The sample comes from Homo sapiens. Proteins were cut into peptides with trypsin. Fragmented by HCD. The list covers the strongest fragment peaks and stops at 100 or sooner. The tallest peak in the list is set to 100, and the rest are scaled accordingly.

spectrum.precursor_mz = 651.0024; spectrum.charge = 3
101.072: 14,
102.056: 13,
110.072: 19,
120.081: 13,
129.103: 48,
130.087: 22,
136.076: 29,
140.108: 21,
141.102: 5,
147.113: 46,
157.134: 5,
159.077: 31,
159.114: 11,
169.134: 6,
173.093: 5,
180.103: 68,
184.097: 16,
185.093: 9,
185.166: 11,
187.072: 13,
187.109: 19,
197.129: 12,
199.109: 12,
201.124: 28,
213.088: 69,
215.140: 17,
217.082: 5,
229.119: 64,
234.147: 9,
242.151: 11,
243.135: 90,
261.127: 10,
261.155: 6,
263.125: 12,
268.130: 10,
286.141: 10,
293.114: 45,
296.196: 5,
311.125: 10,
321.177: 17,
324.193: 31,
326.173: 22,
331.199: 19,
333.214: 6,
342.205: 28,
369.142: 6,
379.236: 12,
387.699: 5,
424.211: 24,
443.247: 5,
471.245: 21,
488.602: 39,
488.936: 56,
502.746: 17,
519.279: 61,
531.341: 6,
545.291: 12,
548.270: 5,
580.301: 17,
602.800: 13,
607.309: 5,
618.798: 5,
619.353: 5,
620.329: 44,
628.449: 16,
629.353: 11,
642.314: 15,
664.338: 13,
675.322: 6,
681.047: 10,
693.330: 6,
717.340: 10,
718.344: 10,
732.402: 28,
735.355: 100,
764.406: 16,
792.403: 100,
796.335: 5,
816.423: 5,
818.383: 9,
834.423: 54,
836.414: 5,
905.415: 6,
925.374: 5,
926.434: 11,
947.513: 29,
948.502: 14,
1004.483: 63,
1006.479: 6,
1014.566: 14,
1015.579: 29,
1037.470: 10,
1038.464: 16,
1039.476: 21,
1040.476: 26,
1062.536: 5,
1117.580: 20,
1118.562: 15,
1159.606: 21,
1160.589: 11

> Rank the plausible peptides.
VSYRASQPDLVDTPTSSK
How sure: 0.99

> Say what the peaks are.
mz,ion
101.072,Imm-Q
129.103,y1-18
130.087,y1-17
136.076,Imm-Y
147.113,y1
159.114,a2
187.109,b2
234.147,y2
268.130,int(PTS-18)
286.141,int(PTS)
321.177,y3
326.173,int(PDL)
387.699,b7-18(2+)
502.746,b9(2+)
519.279,y5
580.301,y11(2+)
620.329,y6
664.338,b6
717.340,y7-18
735.355,y7
764.406,a7
792.403,b7
816.423,y8-18
834.423,y8
947.513,y9
1004.483,b9
1062.536,y10
1117.580,b10